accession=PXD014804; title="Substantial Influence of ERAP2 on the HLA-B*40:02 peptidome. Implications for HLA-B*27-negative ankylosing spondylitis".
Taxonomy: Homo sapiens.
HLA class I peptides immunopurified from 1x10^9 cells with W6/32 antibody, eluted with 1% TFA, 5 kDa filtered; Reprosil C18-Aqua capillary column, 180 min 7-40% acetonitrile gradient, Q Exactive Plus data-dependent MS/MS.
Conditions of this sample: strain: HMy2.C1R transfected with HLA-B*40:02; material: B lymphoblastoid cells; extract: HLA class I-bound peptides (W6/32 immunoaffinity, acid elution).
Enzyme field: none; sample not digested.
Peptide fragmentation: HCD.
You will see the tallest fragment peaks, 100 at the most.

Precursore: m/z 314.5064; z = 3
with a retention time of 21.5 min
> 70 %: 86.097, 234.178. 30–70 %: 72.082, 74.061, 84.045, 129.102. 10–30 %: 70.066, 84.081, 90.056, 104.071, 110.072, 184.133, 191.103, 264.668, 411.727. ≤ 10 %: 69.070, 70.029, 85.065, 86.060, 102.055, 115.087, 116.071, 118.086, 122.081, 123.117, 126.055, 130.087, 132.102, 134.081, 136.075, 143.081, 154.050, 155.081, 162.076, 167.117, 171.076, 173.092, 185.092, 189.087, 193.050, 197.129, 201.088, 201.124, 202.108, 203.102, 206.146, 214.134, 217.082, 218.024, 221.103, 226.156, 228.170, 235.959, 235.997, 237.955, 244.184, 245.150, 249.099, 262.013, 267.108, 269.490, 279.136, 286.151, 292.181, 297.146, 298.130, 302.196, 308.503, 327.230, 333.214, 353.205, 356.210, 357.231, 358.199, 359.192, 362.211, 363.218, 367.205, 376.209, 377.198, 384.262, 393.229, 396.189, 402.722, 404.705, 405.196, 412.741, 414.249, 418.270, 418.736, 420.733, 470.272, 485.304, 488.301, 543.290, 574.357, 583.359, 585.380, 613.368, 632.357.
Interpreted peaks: 72.082 = V immonium | 84.045 = E-H2O immonium | 74.061 = a1 | 84.081 = K-NH3 immonium | 90.056 = y1 | 411.727 = y8-H2O++ | 110.072 = H immonium | 191.103 = y2 | 102.055 = E immonium | 420.733 = y8++ | 173.092 = y2-H2O | 356.210 = y7++ | 574.357 = y6 | 367.205 = b7-H2O++ | 418.270 = y4 | 308.503 = prec-H2O+++ | 384.262 = internal-GVKV | 376.209 = b7++ | 201.124 = y4-NH3++ | 203.102 = a2
ID: TEHGVKVTA [99%]
Modified residues: none
Monoisotopic mass: 940.4978 Da
Mass error: -0.4 ppm
Share of listed intensity explained: 31%
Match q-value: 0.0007
Organism: Homo sapiens
Measured neutral mass: 940.497 Da
Residues whose order the peaks leave open: G4-V5, K6-V7